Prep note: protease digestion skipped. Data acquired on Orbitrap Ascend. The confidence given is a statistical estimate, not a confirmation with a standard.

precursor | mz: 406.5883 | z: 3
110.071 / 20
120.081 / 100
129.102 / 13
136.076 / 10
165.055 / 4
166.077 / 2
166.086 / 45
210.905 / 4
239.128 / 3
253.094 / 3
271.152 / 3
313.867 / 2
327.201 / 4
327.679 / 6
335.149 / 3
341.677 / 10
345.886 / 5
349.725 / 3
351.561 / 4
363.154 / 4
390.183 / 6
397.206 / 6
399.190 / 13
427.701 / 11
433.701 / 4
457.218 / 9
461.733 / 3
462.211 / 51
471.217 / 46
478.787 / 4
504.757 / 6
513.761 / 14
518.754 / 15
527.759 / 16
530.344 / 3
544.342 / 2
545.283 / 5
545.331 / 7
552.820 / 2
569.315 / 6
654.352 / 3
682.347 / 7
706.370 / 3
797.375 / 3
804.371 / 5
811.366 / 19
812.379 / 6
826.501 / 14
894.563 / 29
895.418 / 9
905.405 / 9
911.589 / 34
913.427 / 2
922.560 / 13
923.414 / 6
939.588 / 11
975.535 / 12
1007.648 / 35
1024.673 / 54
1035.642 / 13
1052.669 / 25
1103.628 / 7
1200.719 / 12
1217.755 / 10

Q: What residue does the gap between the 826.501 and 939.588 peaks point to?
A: Delta = 113.087; match: leucine or isoleucine (L/I) (residue mass 113.084).

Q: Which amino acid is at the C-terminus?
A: F (phenylalanine).

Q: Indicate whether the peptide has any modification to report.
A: No modification to report.

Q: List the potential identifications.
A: KKRERQILF
Chance of being right: 0.99

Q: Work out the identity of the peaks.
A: 120.08 is F immonium, 129.10 is b2 2+, 166.09 is y1, 349.73 is b5 2+, 545.33 is y8 2+, 826.50 is b6, 911.59 is a7, 922.56 is b7-NH3, 939.59 is b7, 1024.67 is a8, 1035.64 is b8-NH3, 1052.67 is b8, 1217.76 is prec